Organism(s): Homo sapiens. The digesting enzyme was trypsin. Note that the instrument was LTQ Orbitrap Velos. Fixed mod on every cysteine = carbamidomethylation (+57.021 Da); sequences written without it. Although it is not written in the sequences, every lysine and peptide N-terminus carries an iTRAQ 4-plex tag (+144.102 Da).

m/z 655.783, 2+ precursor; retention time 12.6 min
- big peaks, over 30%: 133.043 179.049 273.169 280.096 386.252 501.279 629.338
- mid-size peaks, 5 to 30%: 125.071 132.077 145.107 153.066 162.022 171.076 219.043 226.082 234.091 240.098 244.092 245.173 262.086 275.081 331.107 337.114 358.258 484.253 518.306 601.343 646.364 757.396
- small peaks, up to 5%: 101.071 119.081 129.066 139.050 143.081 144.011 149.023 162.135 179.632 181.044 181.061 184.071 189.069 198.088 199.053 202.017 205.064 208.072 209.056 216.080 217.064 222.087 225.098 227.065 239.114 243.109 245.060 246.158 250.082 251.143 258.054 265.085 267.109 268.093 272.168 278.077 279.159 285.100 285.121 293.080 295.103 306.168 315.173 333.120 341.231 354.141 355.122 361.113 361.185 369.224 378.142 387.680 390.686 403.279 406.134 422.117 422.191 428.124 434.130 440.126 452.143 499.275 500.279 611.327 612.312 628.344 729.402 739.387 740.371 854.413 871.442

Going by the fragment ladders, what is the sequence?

The precursor at m/z 655.783 with charge 2+ has a neutral mass of 1309.551 Da.

y ions read from the C-terminal end; the starting point is water plus a proton (19.018):
y1 179.049: +160.031 = C(+57.02)
y2 280.096: +101.047 = T
y3 440.126: +160.030 = C(+57.02)
The gap from the last y ion to the whole peptide (MH+) is 870.43, which corresponds to an unassigned stretch

b series, read from the N-terminus, beginning at a proton (1.007):
b1 273.169: +272.162 = Q with the terminal +144.10
b2 386.252: +113.083 = L/I
b3 501.279: +115.027 = D
b4 629.338: +128.059 = Q
b5 757.396: +128.058 = Q
b6 871.442: +114.046 = N
The whole peptide (MH+ - H2O) lies 421.11 above the last b ion, matching an unassigned stretch

Result: QIDQQNCTC, 1309.551 Da (calculated). Caveat: nothing in these steps tells L from I.

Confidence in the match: very strong, 99%
Fragment matches:
101.071 → imm(Q)
133.043 → imm(C(cam))
179.049 → y1
243.109 → int QN
244.092 → int DQ
245.173 → a1
262.086 → y2-H2O
273.169 → b1
275.081 → int NC
280.096 → y2
358.258 → a2
369.224 → b2-NH3
386.252 → b2
422.117 → y3-H2O
440.126 → y3
484.253 → b3-NH3
501.279 → b3
601.343 → a4
611.327 → b4-H2O
612.312 → b4-NH3
629.338 → b4
729.402 → a5
739.387 → b5-H2O
740.371 → b5-NH3
757.396 → b5
854.413 → b6-NH3
871.442 → b6